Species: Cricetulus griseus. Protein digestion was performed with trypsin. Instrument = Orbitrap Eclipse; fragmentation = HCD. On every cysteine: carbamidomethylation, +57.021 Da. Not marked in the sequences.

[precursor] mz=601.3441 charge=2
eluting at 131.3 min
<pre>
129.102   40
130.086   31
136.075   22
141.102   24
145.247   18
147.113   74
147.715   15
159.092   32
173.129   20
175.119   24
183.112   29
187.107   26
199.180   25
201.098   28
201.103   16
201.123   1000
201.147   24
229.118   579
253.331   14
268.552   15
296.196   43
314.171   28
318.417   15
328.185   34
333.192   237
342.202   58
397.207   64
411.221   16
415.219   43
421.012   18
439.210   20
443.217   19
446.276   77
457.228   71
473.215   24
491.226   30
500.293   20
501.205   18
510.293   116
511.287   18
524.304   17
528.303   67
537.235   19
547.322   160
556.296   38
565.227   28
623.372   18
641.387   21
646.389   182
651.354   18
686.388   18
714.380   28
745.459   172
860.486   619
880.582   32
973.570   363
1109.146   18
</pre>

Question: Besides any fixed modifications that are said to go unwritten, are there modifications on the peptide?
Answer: None to report.

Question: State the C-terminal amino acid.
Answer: Lysine (K)

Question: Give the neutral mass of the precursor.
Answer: The expression (m/z − 1.00728) × 2 evaluates to 1200.674 Da.

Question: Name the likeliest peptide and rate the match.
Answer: DLIDVVTLWK - 99%

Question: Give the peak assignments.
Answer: 129.102 -> y1-H2O; 130.086 -> y1-NH3; 147.113 -> y1; 159.092 -> imm. W; 201.123 -> a2; 229.118 -> b2; 314.171 -> internal-DVV; 328.185 -> internal-IDV; 333.192 -> y2; 342.202 -> b3; 415.219 -> internal-DVVT; 446.276 -> y3; 457.228 -> b4; 528.303 -> a5; 547.322 -> y4; 556.296 -> b5; 646.389 -> y5; 745.459 -> y6; 860.486 -> y7; 973.570 -> y8

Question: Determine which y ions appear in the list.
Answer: y1, y2, y3, y4, y5, y6, y7 and y8.